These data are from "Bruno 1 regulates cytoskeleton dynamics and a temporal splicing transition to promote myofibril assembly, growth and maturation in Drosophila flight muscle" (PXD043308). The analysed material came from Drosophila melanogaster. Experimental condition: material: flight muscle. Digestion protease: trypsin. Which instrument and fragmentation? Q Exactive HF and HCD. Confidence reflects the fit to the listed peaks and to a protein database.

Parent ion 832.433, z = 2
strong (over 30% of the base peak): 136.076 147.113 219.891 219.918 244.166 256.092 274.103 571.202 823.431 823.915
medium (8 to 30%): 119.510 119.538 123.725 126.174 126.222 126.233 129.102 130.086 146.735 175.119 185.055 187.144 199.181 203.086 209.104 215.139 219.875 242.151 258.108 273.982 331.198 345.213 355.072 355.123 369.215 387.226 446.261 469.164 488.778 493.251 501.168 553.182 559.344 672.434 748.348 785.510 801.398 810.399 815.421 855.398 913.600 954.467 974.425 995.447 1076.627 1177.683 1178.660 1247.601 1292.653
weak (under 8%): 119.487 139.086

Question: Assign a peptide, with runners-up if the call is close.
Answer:
  QENDTYQLIITTPK [very high]

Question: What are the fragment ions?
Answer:
129.102: y1-H2O
130.086: y1-NH3
136.076: immonium Y
147.113: y1
244.166: y2
258.108: b2
345.213: y3
355.123: b3-NH3
446.261: y4
469.164: b4-H2O
559.344: y5
571.202: b5-NH3
672.434: y6
785.510: y7
823.431: precursor-H2O^2+
823.915: precursor-NH3^2+
974.425: b8-H2O
1076.627: y9
1177.683: y10

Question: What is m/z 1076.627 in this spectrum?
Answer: Identity of m/z 1076.627: y9 - the last 9 residues (YQLIITTPK), charge 1+.